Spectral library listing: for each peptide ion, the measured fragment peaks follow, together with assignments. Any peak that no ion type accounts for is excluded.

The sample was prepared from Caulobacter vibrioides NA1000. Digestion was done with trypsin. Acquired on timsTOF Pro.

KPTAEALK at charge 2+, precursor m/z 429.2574
260.201   21 = y2
270.145   139 = PTA internal
272.126   129 = AEA internal
302.135   33 = TAE internal
331.230   114 = y3
398.244   25 = b4
399.189   246 = PTAE internal
460.276   64 = y4
470.224   365 = PTAEA internal
510.255   46 = b5-NH3
527.281   42 = b5
531.317   191 = y5
570.325   43 = a6
581.294   68 = b6-NH3
583.310   133 = PTAEAL internal
598.319   169 = b6
632.363   435 = y6
683.412   61 = a7
711.405   239 = b7
729.414   1000 = y7
857.511   200 = p
Assignment confidence: 0.99

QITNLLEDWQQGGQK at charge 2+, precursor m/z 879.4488
343.193   66 = b3
389.214   118 = y4
440.213   73 = b4-NH3
457.237   56 = b4
470.263   32 = NLLE internal
517.270   53 = y5
542.329   54 = a5
553.297   332 = b5-NH3
559.217   22 = EDWQ internal
570.323   116 = b5
645.333   119 = y6
651.325   22 = y11++
666.379   80 = b6-NH3
683.414   79 = b6
795.430   38 = b7-NH3
812.451   46 = b7
910.462   47 = b8-NH3
946.437   158 = y8
1058.439   27 = y9-NH3
1075.479   224 = y9
1113.566   34 = b9
1170.553   22 = y10-H2O
1188.564   177 = y10
1516.745   91 = y13
1757.880   1000 = p
Assignment confidence: 0.99